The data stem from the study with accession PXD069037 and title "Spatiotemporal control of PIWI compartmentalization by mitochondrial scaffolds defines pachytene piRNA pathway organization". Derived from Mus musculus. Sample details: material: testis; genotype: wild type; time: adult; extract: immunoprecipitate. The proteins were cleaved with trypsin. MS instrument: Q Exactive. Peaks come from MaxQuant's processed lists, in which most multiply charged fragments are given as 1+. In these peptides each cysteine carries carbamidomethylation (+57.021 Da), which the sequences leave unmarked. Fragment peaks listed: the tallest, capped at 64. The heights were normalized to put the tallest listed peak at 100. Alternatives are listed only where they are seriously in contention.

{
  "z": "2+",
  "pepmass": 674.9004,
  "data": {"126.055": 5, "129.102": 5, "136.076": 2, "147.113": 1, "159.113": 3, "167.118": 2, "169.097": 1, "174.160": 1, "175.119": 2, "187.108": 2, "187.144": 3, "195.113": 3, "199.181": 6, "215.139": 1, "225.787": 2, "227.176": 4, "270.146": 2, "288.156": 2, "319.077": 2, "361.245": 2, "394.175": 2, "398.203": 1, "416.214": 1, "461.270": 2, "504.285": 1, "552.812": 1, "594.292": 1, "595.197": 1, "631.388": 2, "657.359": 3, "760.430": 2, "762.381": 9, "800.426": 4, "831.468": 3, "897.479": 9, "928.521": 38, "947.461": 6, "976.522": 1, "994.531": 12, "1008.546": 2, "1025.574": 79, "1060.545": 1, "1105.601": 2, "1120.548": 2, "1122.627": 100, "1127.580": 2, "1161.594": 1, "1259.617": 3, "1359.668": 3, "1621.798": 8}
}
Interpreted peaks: {"147.11": "y(1)", "631.39": "y(5)", "760.43": "y(6)", "831.47": "y(7)", "928.52": "y(8)", "1025.57": "y(9)", "1122.63": "y(10)", "227.18": "b(2)", "129.10": "y(1)-H2O", "1008.55": "y(9)-NH3", "504.29": "y(9)-H2O²⁺", "1105.60": "y(10)-NH3", "552.81": "y(10)-H2O²⁺", "199.18": "a(2)", "167.12": "PP-CO internal", "169.10": "PA internal", "195.11": "PP internal"}
Candidates:
* ILPPPAEQLSRK - very strong
Modified residues: none; Calculated monoisotopic mass: 1347.7874 Da; Precursor mass error: -0.9 ppm; Cleavages seen: 7 of 11; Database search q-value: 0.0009; Observed mass: 1347.786 Da; Specificity: one end was not made by the enzyme